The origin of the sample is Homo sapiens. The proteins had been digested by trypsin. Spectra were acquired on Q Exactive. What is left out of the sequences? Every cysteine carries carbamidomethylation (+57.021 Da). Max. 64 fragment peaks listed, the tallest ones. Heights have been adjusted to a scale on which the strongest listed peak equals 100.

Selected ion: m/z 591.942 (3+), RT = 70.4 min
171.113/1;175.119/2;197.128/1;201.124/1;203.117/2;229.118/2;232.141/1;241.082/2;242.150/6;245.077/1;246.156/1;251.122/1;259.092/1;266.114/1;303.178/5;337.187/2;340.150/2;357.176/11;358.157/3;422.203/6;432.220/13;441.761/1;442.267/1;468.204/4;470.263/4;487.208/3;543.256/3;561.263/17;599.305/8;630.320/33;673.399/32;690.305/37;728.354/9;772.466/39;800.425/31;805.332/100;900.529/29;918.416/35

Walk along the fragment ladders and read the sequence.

The precursor sits at m/z 591.942 with charge 3+, so the neutral mass is 1772.804 Da.

The y ions, taken from the C-terminus, build up from water plus a proton (19.018):
y1 175.119: +156.101 = R
y2 246.156: +71.037 = A
y3 303.178: +57.022 = G
y4 432.220: +129.042 = E
y5 561.263: +129.043 = E
y6 690.305: +129.042 = E
y7 805.332: +115.027 = D
y8 918.416: +113.084 = L/I
End of the y ladder to MH+: 855.40 = an unassigned stretch

b-ion ladder, read starting at the N-terminus, from a single proton (1.007):
b2 242.150: +241.143 = a gap that fits L/I + Q (order open)
b3 357.176: +115.026 = D
b4 470.263: +113.087 = L/I
b5 599.305: +129.042 = E

Joining the ladders at b 599.305 and y 918.416: 257.10 = a gap that fits A + W, or C(+57.02) + P, or E + Q (order open)

These singly charged ions give only part of the sequence: (241.143 Da)DLE(257.10 Da)LDEEEGAR. Leu and Ile weigh the same, so both are written L.

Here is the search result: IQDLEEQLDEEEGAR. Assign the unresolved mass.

241.143 Da is IQ, whose residues add up to 241.143.
257.10 Da is EQ, whose residues add up to 257.101.
The whole peptide comes to 1772.806 Da, against 1772.804 measured.

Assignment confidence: high
Fragment matches: [(175.119, "y1"), (246.156, "y2"), (303.178, "y3"), (432.220, "y4"), (561.263, "y5"), (690.305, "y6"), (805.332, "y7"), (918.416, "y8"), (242.150, "b2"), (357.176, "b3"), (470.263, "b4"), (599.305, "b5"), (543.256, "y5-H2O"), (340.150, "b3-NH3"), (442.267, "a4"), (201.124, "internal-DL-CO"), (229.118, "internal-DL"), (241.082, "internal-EE-H2O"), (245.077, "internal-DE"), (259.092, "internal-EE")]